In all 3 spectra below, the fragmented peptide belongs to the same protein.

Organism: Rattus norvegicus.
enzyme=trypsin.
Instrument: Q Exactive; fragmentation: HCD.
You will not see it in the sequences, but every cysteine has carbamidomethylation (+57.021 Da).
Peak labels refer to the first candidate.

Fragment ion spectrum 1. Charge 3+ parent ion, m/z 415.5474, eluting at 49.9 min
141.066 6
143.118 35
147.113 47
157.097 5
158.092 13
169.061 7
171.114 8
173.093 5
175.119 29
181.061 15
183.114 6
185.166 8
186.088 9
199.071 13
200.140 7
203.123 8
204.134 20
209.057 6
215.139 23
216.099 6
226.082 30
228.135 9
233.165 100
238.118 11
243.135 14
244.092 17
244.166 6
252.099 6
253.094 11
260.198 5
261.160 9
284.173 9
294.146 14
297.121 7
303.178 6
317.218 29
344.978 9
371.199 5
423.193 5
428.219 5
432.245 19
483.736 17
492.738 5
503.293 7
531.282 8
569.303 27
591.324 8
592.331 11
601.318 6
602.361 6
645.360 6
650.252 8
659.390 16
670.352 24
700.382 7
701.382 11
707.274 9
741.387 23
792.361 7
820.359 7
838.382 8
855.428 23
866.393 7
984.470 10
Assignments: 147.11 [y1 +K], 260.20 [y2 +L], 317.22 [y3 +G], 432.25 [y4 +D], 569.30 [y5 +H], 670.35 [y6 +T], 741.39 [y7 +A], 371.20 [y7^2], 855.43 [y8 +N], 428.22 [y8^2], 984.47 [y9 +E], 492.74 [y9^2], 261.16 [b2 +FI], 483.74 [y9-H2O^2], 233.17 [a2], 143.12 [int GL-CO], 158.09 [int NA-CO], 171.11 [int GL], 173.09 [int AT], 186.09 [int NA], 215.14 [int IE-CO], 216.10 [int EN-CO], 226.08 [int EN-H2O], 243.14 [int IE], 244.09 [int EN], 253.09 [int HD]
Top candidate: FIENATHDGLK [almost certain]

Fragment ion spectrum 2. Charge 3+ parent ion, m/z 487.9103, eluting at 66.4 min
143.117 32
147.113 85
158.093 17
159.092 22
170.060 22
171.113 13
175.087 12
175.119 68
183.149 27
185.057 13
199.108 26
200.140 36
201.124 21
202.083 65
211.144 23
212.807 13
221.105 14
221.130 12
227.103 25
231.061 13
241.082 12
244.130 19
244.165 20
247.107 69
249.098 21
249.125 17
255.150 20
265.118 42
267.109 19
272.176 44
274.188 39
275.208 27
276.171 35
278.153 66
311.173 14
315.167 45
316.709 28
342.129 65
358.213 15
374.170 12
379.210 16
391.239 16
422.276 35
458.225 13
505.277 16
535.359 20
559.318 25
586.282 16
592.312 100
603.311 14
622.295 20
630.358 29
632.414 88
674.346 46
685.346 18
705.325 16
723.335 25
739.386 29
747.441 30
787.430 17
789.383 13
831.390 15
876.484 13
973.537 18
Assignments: 147.11 [y1 +K], 278.15 [y2 +M], 391.24 [y3 +I], 505.28 [y4 +N], 592.31 [y5 +S], 739.39 [y6 +F], 379.21 [b3 +LQH], 622.30 [b5 +EN], 723.34 [b6 +T], 705.33 [b6-H2O], 315.17 [int SNI]
Top candidate: LQHENTFSNIMK [almost certain]
Further peaks fit a co-eluting peptide: EYVAKEEQPEDPLFKK (4+, m/z 488.25): 275.21 [y2], 422.28 [y3], 535.36 [y4], 632.41 [y5], 747.44 [y6], 876.48 [y7], 973.54 [y8]

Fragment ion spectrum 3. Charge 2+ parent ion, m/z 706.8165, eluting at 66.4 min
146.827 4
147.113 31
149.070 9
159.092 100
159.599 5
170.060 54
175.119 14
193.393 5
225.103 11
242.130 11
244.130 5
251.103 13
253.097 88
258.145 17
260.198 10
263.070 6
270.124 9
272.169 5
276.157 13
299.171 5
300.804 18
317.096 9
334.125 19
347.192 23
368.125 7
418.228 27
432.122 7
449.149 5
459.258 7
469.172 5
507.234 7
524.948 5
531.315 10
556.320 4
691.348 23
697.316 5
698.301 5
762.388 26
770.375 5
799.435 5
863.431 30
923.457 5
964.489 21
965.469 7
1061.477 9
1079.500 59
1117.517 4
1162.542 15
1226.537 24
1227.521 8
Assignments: 147.11 [y1 +K], 276.16 [y2 +E], 347.19 [y3 +A], 418.23 [y4 +A], 531.32 [y5 +L], 691.35 [y6 +C], 762.39 [y7 +A], 863.43 [y8 +T], 964.49 [y9 +T], 1079.50 [y10 +D], 1226.54 [y11 +M[Oxidation]], 334.13 [b2 +WM[Oxidation]], 449.15 [b3 +D], 258.15 [y2-H2O], 1061.48 [y10-H2O], 1162.54 [y11-CH4SO], 270.12 [b2-CH4SO], 698.30 [prec-NH3^2], 263.07 [int M[Oxidation]D], 159.09 [immonium W]
Top candidate: WM[Oxidation]DTTACLAAEK [almost certain]

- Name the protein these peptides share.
  Acetyl-coenzyme A thioesterase (Acot12, Q99NB7).

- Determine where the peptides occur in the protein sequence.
  WMDTTACLAAEK (35-46), LQHENTFSNIMK (149-160), FIENATHDGLK (543-553).

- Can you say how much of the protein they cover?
  35 of 556 amino acid residues (6%).